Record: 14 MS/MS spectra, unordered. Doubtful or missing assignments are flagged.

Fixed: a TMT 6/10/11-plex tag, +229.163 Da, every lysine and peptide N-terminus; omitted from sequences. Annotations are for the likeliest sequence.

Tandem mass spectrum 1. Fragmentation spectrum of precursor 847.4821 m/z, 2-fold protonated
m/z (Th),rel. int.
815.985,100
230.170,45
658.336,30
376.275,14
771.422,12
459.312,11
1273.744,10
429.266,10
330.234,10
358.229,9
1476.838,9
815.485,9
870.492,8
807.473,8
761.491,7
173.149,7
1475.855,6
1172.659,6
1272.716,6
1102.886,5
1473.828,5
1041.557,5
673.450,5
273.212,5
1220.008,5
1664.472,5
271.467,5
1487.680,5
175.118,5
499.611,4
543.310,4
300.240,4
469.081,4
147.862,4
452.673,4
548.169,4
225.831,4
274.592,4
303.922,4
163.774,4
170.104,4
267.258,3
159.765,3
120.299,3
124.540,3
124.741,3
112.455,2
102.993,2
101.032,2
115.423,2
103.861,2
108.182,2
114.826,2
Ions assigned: 376.275: y1; 358.229: b1; 429.266: b2; 543.310: b3; 658.336: b4; 771.422: b5; 870.492: b6; 459.312: y2-CH4SO; 673.450: y4-CH4SO; 330.234: a1; 815.485: precursor-CH4SO²⁺; 230.170: tag ion
Assignment: QANDLVSTLM(ox)K
Chance of being right: 0.99
Monoisotopic mass: 1692.9486 Da
Precursor error: +0.6 ppm
Bonds covered: 7 of 10

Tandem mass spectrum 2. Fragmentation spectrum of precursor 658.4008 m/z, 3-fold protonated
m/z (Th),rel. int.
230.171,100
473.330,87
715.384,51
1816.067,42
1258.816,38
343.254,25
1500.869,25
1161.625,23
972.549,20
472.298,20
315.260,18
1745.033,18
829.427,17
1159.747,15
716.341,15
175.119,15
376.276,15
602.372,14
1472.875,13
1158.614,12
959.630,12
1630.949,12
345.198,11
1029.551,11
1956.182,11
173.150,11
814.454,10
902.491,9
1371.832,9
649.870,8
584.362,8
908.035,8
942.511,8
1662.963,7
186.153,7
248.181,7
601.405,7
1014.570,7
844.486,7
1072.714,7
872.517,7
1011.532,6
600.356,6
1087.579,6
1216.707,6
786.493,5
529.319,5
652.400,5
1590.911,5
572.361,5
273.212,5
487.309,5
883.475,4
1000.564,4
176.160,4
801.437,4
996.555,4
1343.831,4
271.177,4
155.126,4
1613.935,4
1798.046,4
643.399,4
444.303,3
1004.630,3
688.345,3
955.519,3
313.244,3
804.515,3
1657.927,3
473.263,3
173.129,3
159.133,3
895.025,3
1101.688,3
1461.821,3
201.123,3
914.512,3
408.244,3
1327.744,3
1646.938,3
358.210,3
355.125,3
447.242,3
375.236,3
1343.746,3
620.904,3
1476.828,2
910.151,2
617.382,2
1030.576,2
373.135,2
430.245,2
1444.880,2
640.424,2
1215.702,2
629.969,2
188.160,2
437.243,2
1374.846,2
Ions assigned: 376.276: y1; 473.330: y2; 602.372: y3; 959.630: y4; 1072.714: y5; 1159.747: y6; 1258.816: y7; 1444.880: y9; 1630.949: y11; 343.254: b1; 472.298: b2; 529.319: b3; 600.356: b4; 715.384: b5; 814.454: b6; 1014.570: b8; 1371.832: b9; 1500.869: b10; 584.362: y3-H2O; 620.904: y7-H2O²⁺; 883.475: b7-H2O; 996.555: b8-H2O; 315.260: a1; 444.303: a2; 572.361: a4; 1343.831: a9; 1472.875: a10; 652.400: precursor-H2O³⁺; 173.129: int SL-CO; 201.123: int SL; 373.135: int EGAD; 487.309: int KE; 230.171: tag ion
Assignment: LEGADVSLKEPK
Chance of being right: 0.99
Monoisotopic mass: 1972.1813 Da
Precursor error: -0.4 ppm
Bonds covered: 11 of 11

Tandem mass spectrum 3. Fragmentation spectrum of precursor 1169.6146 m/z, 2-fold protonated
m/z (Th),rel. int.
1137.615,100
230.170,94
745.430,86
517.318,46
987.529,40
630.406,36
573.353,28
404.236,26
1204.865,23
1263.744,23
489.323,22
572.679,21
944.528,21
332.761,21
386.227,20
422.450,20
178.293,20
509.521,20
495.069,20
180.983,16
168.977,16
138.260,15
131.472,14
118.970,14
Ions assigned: 404.236: b2; 517.318: b3; 630.406: b4; 745.430: b5; 987.529: b7; 573.353: y3-CH4SO; 944.528: y6-CH4SO; 386.227: b2-H2O; 489.323: a3; 1137.615: precursor-CH4SO²⁺; 230.170: tag ion
Assignment: SSLLDQNLTEEEINM(ox)K
Chance of being right: 0.90
Monoisotopic mass: 2337.2139 Da
Precursor error: +0.3 ppm
Bonds covered: 5 of 15

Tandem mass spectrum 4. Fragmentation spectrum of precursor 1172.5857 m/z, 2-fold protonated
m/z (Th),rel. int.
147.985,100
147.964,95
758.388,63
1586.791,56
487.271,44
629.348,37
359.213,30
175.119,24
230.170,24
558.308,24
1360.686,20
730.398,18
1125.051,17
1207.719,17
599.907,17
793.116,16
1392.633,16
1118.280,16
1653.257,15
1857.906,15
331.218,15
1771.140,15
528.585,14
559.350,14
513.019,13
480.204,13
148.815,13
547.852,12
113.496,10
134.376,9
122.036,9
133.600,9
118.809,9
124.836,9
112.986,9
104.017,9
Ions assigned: 175.119: y1; 1360.686: y12; 1586.791: y14; 1857.906: y17; 359.213: b1; 487.271: b2; 558.308: b3; 629.348: b4; 758.388: b5; 331.218: a1; 730.398: a5; 230.170: tag ion
Assignment: EQAAEPEAAQEVTQLMVDR
Chance of being right: 0.90
Monoisotopic mass: 2343.1579 Da
Precursor error: -0.5 ppm
Bonds covered: 7 of 18

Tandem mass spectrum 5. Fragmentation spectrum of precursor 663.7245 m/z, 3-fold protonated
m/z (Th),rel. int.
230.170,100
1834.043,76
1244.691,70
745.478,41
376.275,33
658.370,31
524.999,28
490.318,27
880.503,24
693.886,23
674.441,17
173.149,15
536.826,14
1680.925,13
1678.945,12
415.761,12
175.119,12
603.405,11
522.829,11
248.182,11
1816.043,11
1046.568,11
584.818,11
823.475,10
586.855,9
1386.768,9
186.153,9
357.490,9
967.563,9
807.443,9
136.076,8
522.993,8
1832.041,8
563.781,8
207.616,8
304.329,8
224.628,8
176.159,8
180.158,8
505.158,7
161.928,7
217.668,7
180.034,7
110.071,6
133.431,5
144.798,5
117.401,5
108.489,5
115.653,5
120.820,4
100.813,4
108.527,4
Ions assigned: 376.275: y1; 490.318: y2; 603.405: y3; 674.441: y4; 745.478: y5; 1046.568: y8; 823.475: y11²⁺; 415.761: b3²⁺; 536.826: b5²⁺; 1244.691: b7; 658.370: b8²⁺; 1386.768: b9; 693.886: b9²⁺; 807.443: b11²⁺; 230.170: tag ion
Assignment: NEKLEGDAALNK
Chance of being right: 0.99
Monoisotopic mass: 1988.1511 Da
Precursor error: +0.3 ppm
Bonds covered: 9 of 11

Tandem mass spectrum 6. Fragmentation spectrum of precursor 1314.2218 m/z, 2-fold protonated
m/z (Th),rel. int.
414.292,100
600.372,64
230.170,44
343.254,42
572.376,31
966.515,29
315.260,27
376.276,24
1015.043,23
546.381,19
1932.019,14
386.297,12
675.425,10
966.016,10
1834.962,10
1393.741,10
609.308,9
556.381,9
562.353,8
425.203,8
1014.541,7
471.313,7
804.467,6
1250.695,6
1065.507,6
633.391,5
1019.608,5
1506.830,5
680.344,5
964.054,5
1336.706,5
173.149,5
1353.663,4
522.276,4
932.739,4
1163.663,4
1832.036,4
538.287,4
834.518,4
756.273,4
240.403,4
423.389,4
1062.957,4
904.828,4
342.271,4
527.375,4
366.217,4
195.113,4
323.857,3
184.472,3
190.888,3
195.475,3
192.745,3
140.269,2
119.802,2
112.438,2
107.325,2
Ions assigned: 376.276: y1; 546.381: y3; 675.425: y4; 804.467: y5; 1336.706: y11; 1393.741: y12; 1506.830: y13; 966.016: y17²⁺; 1014.541: y18²⁺; 343.254: b1; 414.292: b2; 600.372: b3; 315.260: a1; 386.297: a2; 572.376: a3; 195.113: int PP; 425.203: int PPTE; 538.287: int PPTEL; 230.170: tag ion
Assignment: IAWPPPTELGSSGSTLEEGIK
Chance of being right: 0.99
Monoisotopic mass: 2626.4260 Da
Precursor error: +1.2 ppm
Bonds covered: 11 of 20

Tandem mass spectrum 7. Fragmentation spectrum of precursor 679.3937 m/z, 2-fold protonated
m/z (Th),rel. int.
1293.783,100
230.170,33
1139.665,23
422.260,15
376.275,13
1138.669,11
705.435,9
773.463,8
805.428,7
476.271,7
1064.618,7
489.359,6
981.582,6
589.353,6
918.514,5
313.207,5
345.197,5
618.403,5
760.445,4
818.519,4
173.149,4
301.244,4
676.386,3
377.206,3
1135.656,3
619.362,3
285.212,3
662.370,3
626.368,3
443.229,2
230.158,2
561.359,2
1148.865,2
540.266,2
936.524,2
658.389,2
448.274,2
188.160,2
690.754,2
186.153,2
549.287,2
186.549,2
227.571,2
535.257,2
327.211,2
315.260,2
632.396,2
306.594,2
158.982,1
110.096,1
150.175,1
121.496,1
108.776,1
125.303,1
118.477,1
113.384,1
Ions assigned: 376.275: y1; 489.359: y2; 618.403: y3; 705.435: y4; 818.519: y5; 981.582: y6; 377.206: b1; 540.266: b2; 476.271: b2-CH4SO; 589.353: b3-CH4SO; 676.386: b4-CH4SO; 805.428: b5-CH4SO; 918.514: b6-CH4SO; 230.170: tag ion
Assignment: M(ox)YISELK
Chance of being right: 0.90
Monoisotopic mass: 1356.7729 Da
Precursor error: -0.0 ppm
Bonds covered: 6 of 6

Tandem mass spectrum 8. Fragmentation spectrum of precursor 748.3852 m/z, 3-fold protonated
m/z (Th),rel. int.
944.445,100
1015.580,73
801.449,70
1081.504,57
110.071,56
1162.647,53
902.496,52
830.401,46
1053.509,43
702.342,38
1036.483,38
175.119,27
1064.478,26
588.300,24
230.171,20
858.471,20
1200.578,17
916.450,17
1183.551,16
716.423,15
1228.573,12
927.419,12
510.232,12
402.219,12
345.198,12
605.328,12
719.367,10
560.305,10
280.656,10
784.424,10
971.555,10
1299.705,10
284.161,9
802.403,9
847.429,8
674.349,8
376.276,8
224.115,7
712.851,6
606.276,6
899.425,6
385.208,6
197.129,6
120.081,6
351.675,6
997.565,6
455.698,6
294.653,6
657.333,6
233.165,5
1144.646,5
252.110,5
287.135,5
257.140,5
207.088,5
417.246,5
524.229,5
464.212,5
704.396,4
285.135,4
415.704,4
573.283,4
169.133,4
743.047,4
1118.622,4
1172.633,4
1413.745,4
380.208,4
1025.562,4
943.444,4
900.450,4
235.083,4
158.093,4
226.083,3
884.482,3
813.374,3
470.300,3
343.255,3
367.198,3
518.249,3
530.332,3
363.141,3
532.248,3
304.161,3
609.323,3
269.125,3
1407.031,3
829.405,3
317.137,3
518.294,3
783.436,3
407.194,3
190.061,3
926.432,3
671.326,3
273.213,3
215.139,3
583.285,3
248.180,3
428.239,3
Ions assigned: 175.119: y1; 304.161: y2; 417.246: y3; 518.294: y4; 605.328: y5; 704.396: y6; 801.449: y7; 902.496: y8; 1015.580: y9; 1162.647: y10; 1299.705: y11; 1413.745: y12; 345.198: b1; 402.219: b2; 588.300: b3; 702.342: b4; 830.401: b5; 944.445: b6; 1081.504: b7; 1228.573: b8; 671.326: b9²⁺; 158.093: y1-NH3; 287.135: y2-NH3; 294.653: y5-NH3²⁺; 783.436: y7-H2O; 784.424: y7-NH3; 884.482: y8-H2O; 997.565: y9-H2O; 1144.646: y10-H2O; 813.374: b5-NH3; 926.432: b6-H2O; 927.419: b6-NH3; 1064.478: b7-NH3; 532.248: b7-H2O²⁺; 606.276: b8-NH3²⁺; 712.851: b10-H2O²⁺; 560.305: a3; 674.349: a4; 802.403: a5; 916.450: a6; 1053.509: a7; 1200.578: a8; 169.133: int PV-CO; 197.129: int PV; 215.139: int IT; 224.115: int NH-CO; 252.110: int NH; 257.140: int HF-CO; 284.161: int PVS; 285.135: int HF; 385.208: int TPVS; 110.071: imm H; 120.081: imm F; 230.171: tag ion
Assignment: DGWNQNHFITPVSTLER
Chance of being right: 0.99
Monoisotopic mass: 2242.1334 Da
Precursor error: +0.2 ppm
Bonds covered: 16 of 16

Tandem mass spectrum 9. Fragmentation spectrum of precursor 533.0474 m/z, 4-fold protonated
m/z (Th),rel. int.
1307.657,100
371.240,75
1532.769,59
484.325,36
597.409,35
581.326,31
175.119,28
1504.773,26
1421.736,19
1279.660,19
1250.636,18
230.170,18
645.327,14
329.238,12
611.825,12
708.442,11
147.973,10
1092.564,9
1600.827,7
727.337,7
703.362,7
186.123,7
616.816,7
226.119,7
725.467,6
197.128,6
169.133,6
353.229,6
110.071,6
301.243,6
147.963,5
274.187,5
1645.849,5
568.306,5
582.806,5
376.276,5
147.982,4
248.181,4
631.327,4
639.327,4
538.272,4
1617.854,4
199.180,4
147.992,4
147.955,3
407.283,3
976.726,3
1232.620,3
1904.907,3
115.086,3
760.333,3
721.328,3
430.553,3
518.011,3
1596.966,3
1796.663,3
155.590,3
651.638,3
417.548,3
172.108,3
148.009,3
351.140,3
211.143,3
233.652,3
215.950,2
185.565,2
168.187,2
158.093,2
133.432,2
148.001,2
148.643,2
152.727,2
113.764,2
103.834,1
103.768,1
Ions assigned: 175.119: y1; 274.187: y2; 371.240: y3; 186.123: y3²⁺; 484.325: y4; 597.409: y5; 725.467: y6; 329.238: b1; 233.652: b2²⁺; 581.326: b3; 1092.564: b7; 1250.636: b9; 417.548: b9³⁺; 1307.657: b10; 1532.769: b12; 1645.849: b13; 158.093: y1-NH3; 353.229: y3-H2O; 708.442: y6-NH3; 538.272: b7-NH3²⁺; 1232.620: b9-H2O; 616.816: b9-H2O²⁺; 645.327: b10-H2O²⁺; 301.243: a1; 1279.660: a10; 1504.773: a12; 1617.854: a13; 169.133: int PV-CO; 197.128: int PV; 211.143: int LP; 226.119: int PQ; 110.071: imm H; 230.170: tag ion
Assignment: VHDERPEASGPQLLPVR
Chance of being right: 0.99
Monoisotopic mass: 2128.1592 Da
Precursor error: +0.6 ppm
Bonds covered: 12 of 16

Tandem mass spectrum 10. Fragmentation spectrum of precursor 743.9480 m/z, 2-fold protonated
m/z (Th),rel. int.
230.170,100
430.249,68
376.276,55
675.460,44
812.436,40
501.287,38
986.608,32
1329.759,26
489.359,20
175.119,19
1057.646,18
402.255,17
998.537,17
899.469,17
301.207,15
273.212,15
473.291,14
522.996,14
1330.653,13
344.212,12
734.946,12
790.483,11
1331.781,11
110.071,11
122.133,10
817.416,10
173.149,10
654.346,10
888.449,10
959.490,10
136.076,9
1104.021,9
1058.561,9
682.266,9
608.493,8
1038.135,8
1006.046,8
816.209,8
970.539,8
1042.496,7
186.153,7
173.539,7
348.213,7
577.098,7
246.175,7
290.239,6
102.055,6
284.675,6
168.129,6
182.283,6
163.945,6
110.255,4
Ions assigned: 376.276: y1; 489.359: y2; 675.460: y4; 790.483: y5; 986.608: y7; 1057.646: y8; 301.207: b1; 430.249: b2; 501.287: b3; 812.436: b6; 899.469: b7; 998.537: b8; 273.212: a1; 402.255: a2; 473.291: a3; 970.539: a8; 734.946: precursor-H2O²⁺; 102.055: imm E; 230.170: tag ion
Assignment: AEAPVDSVLK
Chance of being right: 0.99
Monoisotopic mass: 1485.8808 Da
Precursor error: +0.4 ppm
Bonds covered: 8 of 9

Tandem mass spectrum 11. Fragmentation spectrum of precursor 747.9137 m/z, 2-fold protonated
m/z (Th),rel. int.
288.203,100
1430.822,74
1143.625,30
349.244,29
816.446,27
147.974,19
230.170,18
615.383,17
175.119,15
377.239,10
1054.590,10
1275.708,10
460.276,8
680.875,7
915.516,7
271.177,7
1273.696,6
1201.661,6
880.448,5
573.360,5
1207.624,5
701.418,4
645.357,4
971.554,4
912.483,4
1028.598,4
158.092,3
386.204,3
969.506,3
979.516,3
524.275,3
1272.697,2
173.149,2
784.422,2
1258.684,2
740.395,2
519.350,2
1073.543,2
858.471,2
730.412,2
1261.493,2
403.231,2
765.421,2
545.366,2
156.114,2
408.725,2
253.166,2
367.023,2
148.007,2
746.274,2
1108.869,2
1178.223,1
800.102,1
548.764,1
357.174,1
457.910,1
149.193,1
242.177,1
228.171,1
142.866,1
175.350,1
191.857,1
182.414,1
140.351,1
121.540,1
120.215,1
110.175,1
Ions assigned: 175.119: y1; 288.203: y2; 403.231: y3; 615.383: y5; 730.412: y6; 858.471: y7; 971.554: y8; 377.239: b1; 524.275: b2; 765.421: b4; 880.448: b5; 979.516: b6; 1207.624: b8; 158.092: y1-NH3; 271.177: y2-NH3; 386.204: y3-NH3; 1054.590: y9-CH4SO; 460.276: b2-CH4SO; 573.360: b3-CH4SO; 701.418: b4-CH4SO; 816.446: b5-CH4SO; 915.516: b6-CH4SO; 1028.598: b7-CH4SO; 1143.625: b8-CH4SO; 349.244: a1; 357.174: int LQD; 230.170: tag ion
Assignment: FM(ox)LQDVIDLR
Chance of being right: 0.50
Alternative assignments: FM(ox)LQDVLDLR 0.50
These differ only by I and L, which have the same mass.

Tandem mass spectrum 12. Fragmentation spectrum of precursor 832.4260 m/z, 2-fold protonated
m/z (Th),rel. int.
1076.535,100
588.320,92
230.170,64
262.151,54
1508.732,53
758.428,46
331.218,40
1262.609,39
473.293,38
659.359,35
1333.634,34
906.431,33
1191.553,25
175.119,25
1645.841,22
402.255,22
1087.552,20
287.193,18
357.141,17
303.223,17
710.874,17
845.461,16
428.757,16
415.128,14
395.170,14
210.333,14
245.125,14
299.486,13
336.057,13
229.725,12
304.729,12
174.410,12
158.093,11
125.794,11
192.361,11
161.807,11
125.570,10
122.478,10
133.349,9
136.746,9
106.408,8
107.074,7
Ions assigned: 175.119: y1; 262.151: y2; 906.431: y9; 1076.535: y11; 1191.553: y12; 1262.609: y13; 1333.634: y14; 331.218: b1; 402.255: b2; 473.293: b3; 588.320: b4; 659.359: b5; 758.428: b6; 845.461: b7; 1087.552: b10; 158.093: y1-NH3; 245.125: y2-NH3; 303.223: a1; 230.170: tag ion
Assignment: TAADAVSGANSVESR
Chance of being right: 0.99
Monoisotopic mass: 1662.8376 Da
Precursor error: -0.1 ppm
Bonds covered: 10 of 14

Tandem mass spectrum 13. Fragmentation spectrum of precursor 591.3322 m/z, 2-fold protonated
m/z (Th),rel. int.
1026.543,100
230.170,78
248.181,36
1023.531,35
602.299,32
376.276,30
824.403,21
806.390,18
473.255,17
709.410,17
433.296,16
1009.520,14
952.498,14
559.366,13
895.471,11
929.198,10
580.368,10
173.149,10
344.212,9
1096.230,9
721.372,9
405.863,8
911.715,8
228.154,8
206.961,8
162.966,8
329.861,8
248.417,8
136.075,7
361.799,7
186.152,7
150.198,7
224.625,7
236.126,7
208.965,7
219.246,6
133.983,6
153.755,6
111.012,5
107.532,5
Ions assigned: 376.276: y1; 433.296: y2; 580.368: y3; 709.410: y4; 895.471: y6; 344.212: b2; 473.255: b3; 602.299: b4; 806.390: b6; 230.170: tag ion
Assignment: GGEEFGK
Chance of being right: 0.99
Monoisotopic mass: 1180.6494 Da
Precursor error: +0.4 ppm
Bonds covered: 6 of 6

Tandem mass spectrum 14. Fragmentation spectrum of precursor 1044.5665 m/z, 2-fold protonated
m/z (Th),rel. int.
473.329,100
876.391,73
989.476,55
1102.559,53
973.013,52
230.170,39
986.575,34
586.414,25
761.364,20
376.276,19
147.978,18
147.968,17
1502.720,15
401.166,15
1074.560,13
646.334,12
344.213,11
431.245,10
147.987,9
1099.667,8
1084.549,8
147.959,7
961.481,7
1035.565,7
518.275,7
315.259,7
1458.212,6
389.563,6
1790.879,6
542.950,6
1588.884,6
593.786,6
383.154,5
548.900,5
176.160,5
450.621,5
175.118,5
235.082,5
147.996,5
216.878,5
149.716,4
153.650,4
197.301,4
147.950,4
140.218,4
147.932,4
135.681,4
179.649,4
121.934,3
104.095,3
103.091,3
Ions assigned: 376.276: y1; 473.329: y2; 586.414: y3; 986.575: y7; 1099.667: y8; 344.213: b1; 431.245: b2; 518.275: b3; 646.334: b4; 761.364: b5; 876.391: b6; 989.476: b7; 1102.559: b8; 1502.720: b12; 1084.549: b8-H2O; 961.481: a7; 1074.560: a8; 1035.565: precursor-H2O²⁺; 401.166: int PTSD; 230.170: tag ion
Assignment: NSSQDDLLPTSDIPK
Chance of being right: 0.99
Monoisotopic mass: 2087.1152 Da
Precursor error: +1.5 ppm
Bonds covered: 11 of 14

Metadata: Derived from Canis lupus familiaris. Digestion protease: trypsin. MS used: Orbitrap Fusion Lumos.